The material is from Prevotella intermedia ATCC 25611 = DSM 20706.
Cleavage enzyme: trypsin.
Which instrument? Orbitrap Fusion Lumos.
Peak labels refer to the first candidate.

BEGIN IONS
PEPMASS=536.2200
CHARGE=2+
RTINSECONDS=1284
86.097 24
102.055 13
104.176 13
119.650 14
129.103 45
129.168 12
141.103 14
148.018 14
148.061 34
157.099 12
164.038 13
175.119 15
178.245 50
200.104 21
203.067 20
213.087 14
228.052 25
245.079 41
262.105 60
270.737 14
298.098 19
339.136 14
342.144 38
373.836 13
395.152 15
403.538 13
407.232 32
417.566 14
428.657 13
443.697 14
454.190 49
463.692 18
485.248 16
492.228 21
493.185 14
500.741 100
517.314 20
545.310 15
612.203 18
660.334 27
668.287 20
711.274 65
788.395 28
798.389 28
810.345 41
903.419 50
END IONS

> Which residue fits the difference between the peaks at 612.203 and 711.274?
The residue matching the gap of 99.071 is valine (V), residue mass 99.068.

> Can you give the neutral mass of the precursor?
The calculation (m/z − 1.00728) × 2 returns 1070.425 Da.

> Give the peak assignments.
102.06 E immonium | 148.06 y1 | 245.08 y2-NH3 | 262.11 y2 | 395.15 b3 | 454.19 int(HC(+57.02)GV) | 612.20 b5 | 711.27 b6 | 810.35 b7

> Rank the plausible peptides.
C(+57.02)PHC(+57.02)GVVNE (99%)

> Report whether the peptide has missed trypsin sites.
Zero.

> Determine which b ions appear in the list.
b3, b5, b6 and b7.